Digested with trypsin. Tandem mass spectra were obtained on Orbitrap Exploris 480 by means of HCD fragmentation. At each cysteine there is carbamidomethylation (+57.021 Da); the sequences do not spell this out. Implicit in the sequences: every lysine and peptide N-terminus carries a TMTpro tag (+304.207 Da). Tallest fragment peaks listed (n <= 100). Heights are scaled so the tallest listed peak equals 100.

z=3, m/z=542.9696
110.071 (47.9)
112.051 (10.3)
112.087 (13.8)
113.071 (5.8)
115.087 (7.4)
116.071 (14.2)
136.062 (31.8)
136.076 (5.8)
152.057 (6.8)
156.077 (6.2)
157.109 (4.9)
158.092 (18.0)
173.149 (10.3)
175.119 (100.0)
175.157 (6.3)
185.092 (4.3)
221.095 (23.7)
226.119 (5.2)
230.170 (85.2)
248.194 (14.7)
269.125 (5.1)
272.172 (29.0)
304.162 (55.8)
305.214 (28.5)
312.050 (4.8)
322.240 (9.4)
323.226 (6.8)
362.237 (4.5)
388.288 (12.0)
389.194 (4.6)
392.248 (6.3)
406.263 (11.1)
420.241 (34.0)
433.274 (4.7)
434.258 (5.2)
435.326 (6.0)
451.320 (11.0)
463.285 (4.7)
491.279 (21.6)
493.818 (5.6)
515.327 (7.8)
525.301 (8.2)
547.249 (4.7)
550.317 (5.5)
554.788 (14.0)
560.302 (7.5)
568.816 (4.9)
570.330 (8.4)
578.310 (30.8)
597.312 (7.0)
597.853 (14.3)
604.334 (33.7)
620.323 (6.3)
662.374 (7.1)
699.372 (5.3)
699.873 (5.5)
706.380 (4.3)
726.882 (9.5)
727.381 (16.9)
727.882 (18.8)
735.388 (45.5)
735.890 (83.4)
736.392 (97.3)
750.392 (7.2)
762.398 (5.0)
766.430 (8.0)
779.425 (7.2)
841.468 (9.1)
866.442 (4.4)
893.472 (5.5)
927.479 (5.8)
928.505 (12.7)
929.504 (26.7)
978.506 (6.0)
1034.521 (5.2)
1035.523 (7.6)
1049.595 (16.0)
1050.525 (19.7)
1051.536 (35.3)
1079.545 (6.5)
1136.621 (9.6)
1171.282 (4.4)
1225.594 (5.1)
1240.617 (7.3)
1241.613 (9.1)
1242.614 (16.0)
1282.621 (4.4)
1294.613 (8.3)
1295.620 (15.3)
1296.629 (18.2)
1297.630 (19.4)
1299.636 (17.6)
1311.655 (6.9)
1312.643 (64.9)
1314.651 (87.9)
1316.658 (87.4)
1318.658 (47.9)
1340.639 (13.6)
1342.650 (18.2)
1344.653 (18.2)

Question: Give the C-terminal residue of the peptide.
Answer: Arginine (R).

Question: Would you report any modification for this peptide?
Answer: No, there is none to report.

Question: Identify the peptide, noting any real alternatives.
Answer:
1) DASPSKEER 99%

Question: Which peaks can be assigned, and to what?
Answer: y1 at 175.119; y2 at 304.162; b1 at 420.241; y8 2+ at 604.334; b3 at 578.310; tag ion at 305.214; b2 at 491.279; y1-NH3 at 158.092; y6 at 1049.595; b6 2+ at 597.853; Imm-R-NH3 at 112.087; y7 at 1136.621; y6 2+ at 525.301; b3-H2O at 560.302; b7 2+ at 662.374; a1 at 392.248; a3 at 550.317; b5 at 762.398; y1-H2O at 157.109; y7 2+ at 568.816; a2 at 463.285

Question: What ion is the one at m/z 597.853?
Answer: The peak at m/z 597.853 belongs to b6 2+, i.e. the first 6 residues (DASPSK), charge 2+.

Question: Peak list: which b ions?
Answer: b1, b2, b3, b5, b6 and b7.

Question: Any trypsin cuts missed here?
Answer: It contains 1, located after K6.

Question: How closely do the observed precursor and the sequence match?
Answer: Expected m/z 542.9696; deviation 0.0 ppm.